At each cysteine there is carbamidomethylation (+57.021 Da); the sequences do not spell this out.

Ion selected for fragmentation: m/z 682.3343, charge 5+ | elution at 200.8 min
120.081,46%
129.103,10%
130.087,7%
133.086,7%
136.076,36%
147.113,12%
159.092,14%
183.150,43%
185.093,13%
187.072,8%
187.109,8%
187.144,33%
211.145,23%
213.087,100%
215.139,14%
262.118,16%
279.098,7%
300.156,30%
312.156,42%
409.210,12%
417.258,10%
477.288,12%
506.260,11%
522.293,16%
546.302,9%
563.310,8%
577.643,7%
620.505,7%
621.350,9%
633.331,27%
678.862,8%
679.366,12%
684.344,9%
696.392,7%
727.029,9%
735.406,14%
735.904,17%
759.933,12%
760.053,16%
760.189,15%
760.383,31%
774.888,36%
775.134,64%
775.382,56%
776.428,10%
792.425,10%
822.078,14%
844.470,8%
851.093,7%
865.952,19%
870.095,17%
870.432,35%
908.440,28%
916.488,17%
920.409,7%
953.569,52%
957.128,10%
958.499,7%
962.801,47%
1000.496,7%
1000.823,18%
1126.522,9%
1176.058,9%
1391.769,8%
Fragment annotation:
129.10: y1-H2O
130.09: y1-NH3
136.08: Y immonium
147.11: y1
159.09: W immonium
185.09: a2
187.11: y2-NH3
213.09: b2
312.16: b3
409.21: b4
417.26: y4
522.29: b5
546.30: y5
633.33: y6
727.03: y18+++
760.05: y19+++
760.38: y19+++ isotope
776.43: y14-H2O++
822.08: y20+++
851.09: y21+++
870.10: y22+++
870.43: y22+++ isotope
908.44: y23+++
962.80: y24+++
1000.50: y25+++
1000.82: y25+++ isotope
Candidate: PDVPIYDGSWVEWYMRARPEDVISEGRGK (0.99)
Molecular formula: C153H227N41O46S; Monoisotopic mass: 3406.6405 Da; Precursor error: -1.6 ppm; Backbone bonds with an ion: 14 of 28; Protein: 3-mercaptopyruvate sulfurtransferase (MPST, P25325); Taxon: Homo sapiens

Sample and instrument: Source species: Homo sapiens. Proteins were subjected to digestion with trypsin. The fragments were produced by HCD.